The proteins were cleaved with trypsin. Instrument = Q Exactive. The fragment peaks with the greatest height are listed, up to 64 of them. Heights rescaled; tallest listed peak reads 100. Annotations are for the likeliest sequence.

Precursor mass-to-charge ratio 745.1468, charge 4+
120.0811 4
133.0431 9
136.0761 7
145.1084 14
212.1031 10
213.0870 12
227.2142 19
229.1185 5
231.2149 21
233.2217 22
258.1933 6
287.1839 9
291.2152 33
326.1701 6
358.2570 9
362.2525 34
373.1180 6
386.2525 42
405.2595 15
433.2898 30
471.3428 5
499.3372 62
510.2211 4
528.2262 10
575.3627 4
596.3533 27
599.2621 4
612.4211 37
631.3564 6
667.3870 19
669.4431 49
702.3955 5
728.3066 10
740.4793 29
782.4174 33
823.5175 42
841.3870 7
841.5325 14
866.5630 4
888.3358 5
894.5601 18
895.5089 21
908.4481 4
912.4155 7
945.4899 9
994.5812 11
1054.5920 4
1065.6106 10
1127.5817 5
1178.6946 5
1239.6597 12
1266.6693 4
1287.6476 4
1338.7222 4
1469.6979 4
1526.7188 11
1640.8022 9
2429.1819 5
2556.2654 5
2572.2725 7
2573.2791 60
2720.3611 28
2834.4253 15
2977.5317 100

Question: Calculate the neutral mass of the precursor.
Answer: The neutral mass is 2976.558 Da, from (m/z − 1.00728) × 4.

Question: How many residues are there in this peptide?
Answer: A total of 27 residues.

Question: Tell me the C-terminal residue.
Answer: Lysine (K).

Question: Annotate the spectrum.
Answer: 133.04 -> C(cam) immonium; 136.08 -> Y immonium; 145.11 -> tag ion; 213.09 -> int(PD); 229.12 -> int(DL); 287.18 -> b2; 291.22 -> y1; 326.17 -> int(PDL); 358.26 -> a3; 362.25 -> y2; 373.12 -> int(C(+57.02)PD); 386.25 -> b3; 433.29 -> y3; 471.34 -> a4; 499.34 -> b4; 596.35 -> y4; 612.42 -> b5; 667.39 -> y5; 669.44 -> b6; 740.48 -> b7; 782.42 -> y6; 823.52 -> b8-H2O; 841.53 -> b8; 894.56 -> b9-H2O; 895.51 -> y7; 1054.59 -> b10-H2O; 1065.61 -> y9; 1178.69 -> y10; 1266.67 -> b12-H2O

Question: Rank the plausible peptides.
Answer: (+144.10)-AAVLLGATAC(+57.02)PDLSDAELAVLDAYAAK(+144.10) (high)